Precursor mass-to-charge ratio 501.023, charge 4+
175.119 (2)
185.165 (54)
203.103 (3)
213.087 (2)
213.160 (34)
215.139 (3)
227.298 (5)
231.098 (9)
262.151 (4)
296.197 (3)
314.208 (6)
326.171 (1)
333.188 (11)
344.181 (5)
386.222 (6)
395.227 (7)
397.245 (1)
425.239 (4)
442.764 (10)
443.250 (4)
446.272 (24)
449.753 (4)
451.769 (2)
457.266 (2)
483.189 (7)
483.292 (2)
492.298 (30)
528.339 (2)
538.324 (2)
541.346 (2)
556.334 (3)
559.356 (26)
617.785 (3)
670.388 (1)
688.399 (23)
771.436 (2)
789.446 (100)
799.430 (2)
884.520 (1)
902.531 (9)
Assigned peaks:
175.119,y1
541.346,y5
617.785,b10++
Peptide: M(ox)HLEEDRHLGILGPVIR
Match confidence: 55%
Also possible: SGNVLEEAKTWLNIALSR 5%
Another sequence also explains some of the peaks.
Probable co-eluting peptide: VLTEIIASR (2+, m/z 501.30): b2 213.160, y2 262.151, b3 314.208, y3 333.188, b4 443.250, y4 446.272, b5 556.334, y5 559.356, y6 688.399, y7 789.446, y8 902.531

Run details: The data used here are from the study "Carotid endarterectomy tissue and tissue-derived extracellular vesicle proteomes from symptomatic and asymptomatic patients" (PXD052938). Sample origin: Homo sapiens. Digestion was done with trypsin. The peptide ions were fragmented by HCD; the mass spectrometer was Orbitrap Exploris 480.